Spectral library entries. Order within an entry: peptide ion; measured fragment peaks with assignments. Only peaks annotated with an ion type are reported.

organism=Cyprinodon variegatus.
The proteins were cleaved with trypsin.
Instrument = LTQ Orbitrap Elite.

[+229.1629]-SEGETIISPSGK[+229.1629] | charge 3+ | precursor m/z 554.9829
102.055|4 "immonium E"
157.098|10 "int(SP-CO)"
185.092|6 "int(SP)"
201.124|3 "int(IS)"
230.170|31 "cleaved tag"
317.203|4 "b(1)"
344.180|3 "int(ETI)"
376.277|12 "y(1)"
433.297|23 "y(2)"
446.245|5 "b(2)"
502.320|7 "y(3)-H2O"
503.266|10 "b(3)"
520.329|53 "y(3)"
599.372|3 "y(4)-H2O"
604.313|11 "a(4)"
617.382|82 "y(4)"
632.309|68 "b(4)"
704.414|28 "y(5)"
705.361|27 "a(5)"
715.345|28 "b(5)-H2O"
733.356|100 "b(5)"
817.493|5 "y(6)"
818.445|14 "a(6)"
828.427|6 "b(6)-H2O"
846.442|39 "b(6)"
Confidence: very high

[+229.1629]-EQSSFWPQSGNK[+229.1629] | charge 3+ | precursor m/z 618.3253
159.092|59 "immonium W"
230.170|100 "cleaved tag"
359.213|6 "b(1)"
376.276|34 "y(1)"
487.271|9 "b(2)"
490.318|6 "y(2)"
546.308|5 "a(3)"
547.341|12 "y(3)"
574.304|18 "b(3)"
633.340|16 "a(4)"
634.373|29 "y(4)"
643.324|17 "b(4)-H2O"
661.336|57 "b(4)"
745.401|8 "y(5)-NH3"
762.429|10 "y(5)"
780.409|32 "a(5)"
808.404|20 "b(5)"
859.485|17 "y(6)"
966.482|7 "a(6)"
994.479|5 "b(6)"
Confidence: very high